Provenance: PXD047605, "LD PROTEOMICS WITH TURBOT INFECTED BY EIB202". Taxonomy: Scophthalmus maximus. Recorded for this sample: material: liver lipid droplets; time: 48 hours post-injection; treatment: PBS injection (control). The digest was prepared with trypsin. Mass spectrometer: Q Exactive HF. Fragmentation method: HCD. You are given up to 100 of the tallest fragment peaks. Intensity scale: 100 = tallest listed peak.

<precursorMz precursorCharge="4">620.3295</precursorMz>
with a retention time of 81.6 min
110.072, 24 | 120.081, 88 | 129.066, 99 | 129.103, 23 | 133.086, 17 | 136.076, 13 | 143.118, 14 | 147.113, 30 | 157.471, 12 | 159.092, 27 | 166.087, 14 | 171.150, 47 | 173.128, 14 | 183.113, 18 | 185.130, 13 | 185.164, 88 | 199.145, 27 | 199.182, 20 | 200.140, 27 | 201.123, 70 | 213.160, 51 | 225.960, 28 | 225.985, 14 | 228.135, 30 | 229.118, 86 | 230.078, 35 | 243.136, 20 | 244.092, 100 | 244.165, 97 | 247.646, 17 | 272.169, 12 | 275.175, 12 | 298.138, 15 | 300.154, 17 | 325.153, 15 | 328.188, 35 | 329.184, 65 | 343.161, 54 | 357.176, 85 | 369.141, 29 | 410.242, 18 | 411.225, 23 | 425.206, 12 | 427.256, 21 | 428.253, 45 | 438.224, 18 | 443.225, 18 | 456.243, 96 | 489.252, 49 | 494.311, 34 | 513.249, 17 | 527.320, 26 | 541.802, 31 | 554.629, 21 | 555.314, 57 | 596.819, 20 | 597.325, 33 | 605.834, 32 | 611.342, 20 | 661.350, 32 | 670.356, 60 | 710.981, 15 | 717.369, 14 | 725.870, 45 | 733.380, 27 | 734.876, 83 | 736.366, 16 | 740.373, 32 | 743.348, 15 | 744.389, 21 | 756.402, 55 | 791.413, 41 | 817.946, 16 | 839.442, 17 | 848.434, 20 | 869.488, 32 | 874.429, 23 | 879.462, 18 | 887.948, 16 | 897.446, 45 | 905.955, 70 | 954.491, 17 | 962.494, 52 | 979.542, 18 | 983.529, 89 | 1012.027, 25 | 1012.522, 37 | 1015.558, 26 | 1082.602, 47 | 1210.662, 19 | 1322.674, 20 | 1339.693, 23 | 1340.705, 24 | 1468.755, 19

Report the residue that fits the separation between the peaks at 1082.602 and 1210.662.
Gap: 128.060 | Match: glutamine (Q) | Residue mass: 128.059

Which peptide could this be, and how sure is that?
1. GADLVVIDNLEEQVNLFDHLPK 99%

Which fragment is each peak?
110.07: imm. H
120.08: imm. F
129.07: b2
129.10: y1-H2O
147.11: y1
171.15: internal VV-CO
185.16: internal LV-CO
199.15: internal VV
200.14: internal NL-CO
201.12: internal DL-CO
213.16: internal LV
228.14: internal NL
229.12: internal DL
230.08: internal DN
243.14: internal LE
244.09: b3
244.17: y2
300.15: internal ADL
328.19: internal DLV
329.18: a4
343.16: internal IDN
357.18: b4
427.26: internal DLVV
428.25: a5
456.24: b5
494.31: y4
513.25: internal LFDH
527.32: a6
541.80: y9++
555.31: b6
596.82: y10-H2O++
597.33: y10-NH3++
605.83: y10++
661.35: y11-H2O++
670.36: y11++
725.87: y12-H2O++
734.88: y12++
756.40: y6
791.41: y13++
839.44: y14-H2O++
848.43: y14++
869.49: y7
879.46: b9-H2O
897.45: y15-NH3++
905.96: y15++
962.49: y16++
983.53: y8
1012.03: y17++
1012.52: y17++ M+1
1082.60: y9
1210.66: y10
1322.67: y11-NH3
1339.69: y11
1340.71: y11 M+1
1468.76: y12

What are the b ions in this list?
b2, b3, b4, b5 and b6.

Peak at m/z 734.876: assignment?
The signal at m/z 734.876 corresponds to y12++, namely the last 12 residues (EEQVNLFDHLPK), charge 2+.